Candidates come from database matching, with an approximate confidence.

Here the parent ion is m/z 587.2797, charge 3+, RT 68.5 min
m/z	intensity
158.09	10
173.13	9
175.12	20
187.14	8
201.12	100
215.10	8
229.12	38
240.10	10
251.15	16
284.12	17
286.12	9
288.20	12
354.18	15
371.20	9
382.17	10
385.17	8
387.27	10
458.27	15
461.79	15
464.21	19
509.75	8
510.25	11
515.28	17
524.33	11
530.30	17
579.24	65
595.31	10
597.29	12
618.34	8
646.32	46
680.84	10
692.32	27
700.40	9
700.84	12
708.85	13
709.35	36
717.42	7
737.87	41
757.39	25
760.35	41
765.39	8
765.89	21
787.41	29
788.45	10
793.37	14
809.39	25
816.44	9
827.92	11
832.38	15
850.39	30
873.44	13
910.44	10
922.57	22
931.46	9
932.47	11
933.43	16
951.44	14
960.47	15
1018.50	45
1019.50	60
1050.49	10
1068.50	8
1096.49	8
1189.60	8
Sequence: KGTDIMYTGTIDCWR (confidence 99%)
Modifications: none; Formula: C76H118N20O24S2; Calculated mass: 1758.8069 Da; Bonds covered: 9 of 14; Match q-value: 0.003; Measured neutral mass: 1758.817 Da
Peak assignments: 579.24 y4, 646.32 b6, 850.39 y7, 692.32 y5, 809.39 b7, 175.12 y1, 464.21 y3, 515.28 b5, 933.43 y8-H2O, 832.38 y7-H2O, 951.44 y8, 793.37 y6, 1050.49 b10-H2O, 158.09 y1-NH3, 910.44 b8, 1096.49 y9-H2O, 1068.50 b10, 385.17 b4-NH3

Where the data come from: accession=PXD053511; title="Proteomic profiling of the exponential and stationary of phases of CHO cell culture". Sample origin: Cricetulus griseus. Experimental condition: strain: CHO-K1GS (non-antibody producing); material: cell pellet; medium: CD FortiCHO with 4 mM L-glutamine; treatment: cycloheximide before harvest; dose: 100 µg/ml for 5 min; time: 96 h (exponential phase). The digest was prepared with trypsin. Fragment spectra were generated by HCD and measured on Orbitrap Eclipse.